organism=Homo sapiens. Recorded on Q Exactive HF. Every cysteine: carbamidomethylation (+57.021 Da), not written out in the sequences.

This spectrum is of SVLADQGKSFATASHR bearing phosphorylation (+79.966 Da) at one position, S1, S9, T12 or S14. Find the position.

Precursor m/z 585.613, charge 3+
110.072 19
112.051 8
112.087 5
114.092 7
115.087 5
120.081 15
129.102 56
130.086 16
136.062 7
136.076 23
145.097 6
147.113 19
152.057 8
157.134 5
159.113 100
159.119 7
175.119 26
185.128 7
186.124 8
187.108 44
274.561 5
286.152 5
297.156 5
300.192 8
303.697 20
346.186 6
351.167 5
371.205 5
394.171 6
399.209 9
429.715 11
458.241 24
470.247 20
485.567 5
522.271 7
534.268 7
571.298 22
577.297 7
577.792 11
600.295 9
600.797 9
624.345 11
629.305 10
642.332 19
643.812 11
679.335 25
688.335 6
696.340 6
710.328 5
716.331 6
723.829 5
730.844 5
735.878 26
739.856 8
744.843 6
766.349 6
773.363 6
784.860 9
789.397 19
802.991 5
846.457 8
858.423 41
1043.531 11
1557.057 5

Take y5 at 571.298, y6 at 642.332 and y7 at 789.397: this evidence fits S9 and not T12. Ion evidence (y4 at 470.247, y5 at 571.298 and y6 at 642.332) fits S9, not S14. Fits S9, not S1: b2 at 187.108, b3 at 300.192 and y14++ at 784.860. The peptide is SVLADQGKS[+79.9663]FATASHR; the site is S9.

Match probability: 0.99
Peak labels: imm H at 110.072, imm R-NH3 at 112.087, imm F at 120.081, LA-CO internal at 157.134, a2 at 159.113, y1 at 175.119, LA internal at 185.128, GK internal at 186.124, b2 at 187.108, y5++ at 286.152, b3 at 300.192, y3 at 399.209, y8-H3PO4++ at 429.715, y4 at 470.247, y10-H3PO4++ at 522.271, y5 at 571.298, y6 at 642.332, y12-H3PO4++ at 643.812, y13-H3PO4++ at 679.335, y14-H3PO4++ at 735.878, y14++ at 784.860, y7 at 789.397, y8-H3PO4 at 858.423, y10-H3PO4 at 1043.531